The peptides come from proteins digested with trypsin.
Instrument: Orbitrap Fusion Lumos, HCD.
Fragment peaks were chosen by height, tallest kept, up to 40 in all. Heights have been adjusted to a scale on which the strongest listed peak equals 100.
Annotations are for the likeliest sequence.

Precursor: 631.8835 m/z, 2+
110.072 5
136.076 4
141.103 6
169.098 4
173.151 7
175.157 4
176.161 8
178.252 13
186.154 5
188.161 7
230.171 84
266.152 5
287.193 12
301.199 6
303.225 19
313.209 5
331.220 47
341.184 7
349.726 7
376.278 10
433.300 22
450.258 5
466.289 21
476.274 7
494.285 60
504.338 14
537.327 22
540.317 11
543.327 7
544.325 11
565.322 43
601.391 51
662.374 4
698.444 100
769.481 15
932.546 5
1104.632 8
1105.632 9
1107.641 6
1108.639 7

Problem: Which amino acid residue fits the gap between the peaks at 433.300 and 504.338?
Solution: The residue matching the gap of 71.038 is alanine (A), residue mass 71.037.

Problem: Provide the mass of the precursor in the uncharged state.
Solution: The neutral mass is 1261.752 Da, from (m/z − 1.00728) × 2.

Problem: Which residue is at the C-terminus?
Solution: Lysine, symbol K.

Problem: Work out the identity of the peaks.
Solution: 376.278 (y1); 433.300 (y2); 504.338 (y3); 601.391 (y4); 301.199 (y4^2+); 698.444 (y5); 349.726 (y5^2+); 769.481 (y6); 932.546 (y7); 331.220 (b1); 494.285 (b2); 565.322 (b3); 662.374 (b4); 476.274 (b2-18); 303.225 (a1); 466.289 (a2); 537.327 (a3); 141.103 (int AP-28); 169.098 (int AP); 266.152 (int APP); 136.076 (imm. Y); 230.171 (tag ion)

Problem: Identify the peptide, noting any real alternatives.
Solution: [+229.1629]-TYAPPAGK[+229.1629] - high, 99%